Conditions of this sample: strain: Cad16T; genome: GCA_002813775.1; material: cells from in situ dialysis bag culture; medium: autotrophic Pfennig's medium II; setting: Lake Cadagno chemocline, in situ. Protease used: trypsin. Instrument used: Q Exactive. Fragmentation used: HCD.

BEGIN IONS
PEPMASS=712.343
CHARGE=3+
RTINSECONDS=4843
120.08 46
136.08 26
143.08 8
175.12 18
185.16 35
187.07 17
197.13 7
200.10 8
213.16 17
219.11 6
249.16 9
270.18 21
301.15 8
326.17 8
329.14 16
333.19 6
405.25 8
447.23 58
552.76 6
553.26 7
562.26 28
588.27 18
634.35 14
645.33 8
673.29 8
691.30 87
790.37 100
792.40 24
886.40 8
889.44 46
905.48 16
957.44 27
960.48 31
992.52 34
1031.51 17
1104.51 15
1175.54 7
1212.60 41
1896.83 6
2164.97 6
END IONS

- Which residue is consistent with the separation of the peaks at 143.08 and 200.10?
  Observed difference: 57.02. Matching residue: glycine (G). Residue mass: 57.02.

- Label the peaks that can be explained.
  Imm-F at 120.08, b2+ at 143.08, y1+ at 175.12, GE internal at 187.07, PV internal at 197.13, b3+ at 200.10, AF internal at 219.11, a4+ at 301.15, EPV internal at 326.17, b4+ at 329.14, y3+ at 333.19, y4+ at 447.23, y5+ at 562.26, y6-H2O+ at 673.29, y6+ at 691.30, y7+ at 790.37, b9+ at 886.40, y8+ at 889.44, b10+ at 957.44, y9+ at 960.48, y10+ at 1031.51, b11+ at 1104.51, b12+ at 1175.54

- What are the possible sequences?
  AAGEPVETMAFAAVVEDNGTR (0.99)
Likely interfering peptide: VLGYSLFNLQDR/2 at m/z 712.88, with b2+ at 213.16, b3+ at 270.18, y5+ at 645.33, y6+ at 792.40, y7+ at 905.48, y8+ at 992.52, y10+ at 1212.60